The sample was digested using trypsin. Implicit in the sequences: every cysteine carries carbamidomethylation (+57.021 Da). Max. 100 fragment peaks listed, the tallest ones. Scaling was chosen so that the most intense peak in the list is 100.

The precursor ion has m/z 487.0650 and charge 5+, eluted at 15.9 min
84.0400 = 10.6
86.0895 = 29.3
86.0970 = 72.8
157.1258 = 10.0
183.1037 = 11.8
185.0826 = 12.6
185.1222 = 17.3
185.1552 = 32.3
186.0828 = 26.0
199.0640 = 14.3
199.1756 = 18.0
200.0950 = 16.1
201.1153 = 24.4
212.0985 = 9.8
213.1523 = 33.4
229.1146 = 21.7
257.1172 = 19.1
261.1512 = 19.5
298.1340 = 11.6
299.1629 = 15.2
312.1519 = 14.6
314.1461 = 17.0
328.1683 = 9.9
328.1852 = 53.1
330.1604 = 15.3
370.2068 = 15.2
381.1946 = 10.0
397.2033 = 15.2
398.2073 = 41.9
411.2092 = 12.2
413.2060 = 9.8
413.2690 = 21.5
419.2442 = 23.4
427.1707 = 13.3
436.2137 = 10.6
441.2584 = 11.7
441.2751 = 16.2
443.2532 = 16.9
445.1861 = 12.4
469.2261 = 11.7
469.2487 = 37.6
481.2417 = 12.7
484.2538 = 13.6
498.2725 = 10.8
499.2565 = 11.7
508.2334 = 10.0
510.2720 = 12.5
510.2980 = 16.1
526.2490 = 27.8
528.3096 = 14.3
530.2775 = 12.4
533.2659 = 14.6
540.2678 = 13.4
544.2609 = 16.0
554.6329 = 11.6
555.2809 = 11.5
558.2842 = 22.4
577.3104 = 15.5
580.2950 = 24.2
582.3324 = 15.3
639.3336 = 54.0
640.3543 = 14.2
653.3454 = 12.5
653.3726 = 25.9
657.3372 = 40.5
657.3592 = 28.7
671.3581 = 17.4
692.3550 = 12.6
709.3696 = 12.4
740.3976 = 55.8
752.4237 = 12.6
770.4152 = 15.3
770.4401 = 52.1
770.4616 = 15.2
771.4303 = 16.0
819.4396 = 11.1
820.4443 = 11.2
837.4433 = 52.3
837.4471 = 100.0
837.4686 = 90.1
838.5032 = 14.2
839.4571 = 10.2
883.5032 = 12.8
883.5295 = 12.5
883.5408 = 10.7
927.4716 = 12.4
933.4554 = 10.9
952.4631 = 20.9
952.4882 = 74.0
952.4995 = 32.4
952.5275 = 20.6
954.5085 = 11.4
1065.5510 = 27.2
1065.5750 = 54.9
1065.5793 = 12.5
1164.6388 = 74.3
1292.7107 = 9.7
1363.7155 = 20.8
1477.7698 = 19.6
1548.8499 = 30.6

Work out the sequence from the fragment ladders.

With m/z 487.0650 and charge 5+, the precursor has a neutral mass of 2430.289 Da.

The y ions, taken from the C-terminus, build up from water plus a proton (19.018):
y2 261.1512: +242.1334 = perhaps E + L/I, or K + N (order unknown)
y3 398.2073: +137.0561 = H
y4 469.2487: +71.0414 = A
y5 582.3324: +113.0837 = L/I
y6 653.3726: +71.0402 = A
y7 740.3976: +87.0250 = S
y8 837.4471: +97.0495 = P
y9 952.4882: +115.0411 = D
y10 1065.5750: +113.0868 = L/I
y11 1164.6388: +99.0638 = V
y12 1292.7107: +128.0719 = Q
Subtracting the last y ion from MH+: 1138.59 = a gap of unknown composition

From a start of one proton (1.007), the b ions read from the N-terminal end:
b? 328.1852: +327.1779 = a gap of unknown composition
b? 441.2751: +113.0899 = L/I
b? 528.3096: +87.0345 = S
b? 657.3372: +129.0276 = E
b? 770.4401: +113.1029 = L/I

Given the precursor mass, the b ion at 770.4401 and the y ion at 1292.7107 break bonds that are 369.15 apart: a gap of unknown composition

From these steps alone: [gap 327.1779]LSEL[gap 369.15]QVLDPSALAH[gap 242.1334]. L stands for leucine or isoleucine, which have the same mass.

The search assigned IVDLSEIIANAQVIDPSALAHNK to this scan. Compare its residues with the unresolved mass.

Gap 327.1779 -> IVD (327.179)
Gap 369.15 -> IANA (369.201)
Gap 242.1334 -> NK (242.138)
Whole peptide: calculated 2430.312 Da, measured 2430.289.

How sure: almost certain
Identified fragments: {"y2": 261.15, "y3": 398.21, "y4": 469.25, "y5": 582.33, "y6": 653.37, "y7": 740.40, "y8": 837.45, "y9": 952.49, "y10": 1065.58, "y11": 1164.64, "y12": 1292.71, "y13": 1363.72, "y14": 1477.77, "y16 3+": 554.63, "y18 2+": 952.53, "b3": 328.19, "b4": 441.28, "b5": 528.31, "b6": 657.34, "b7": 770.44, "b8": 883.50, "y3-NH3": 381.19, "y8-H2O": 819.44, "y8-NH3": 820.44, "b5-H2O": 510.30, "b6-H2O": 639.33, "b7-H2O": 752.42, "internal NAQ": 314.15, "internal IANA": 370.21, "internal PSALAH": 577.31, "immonium L/I": 86.10}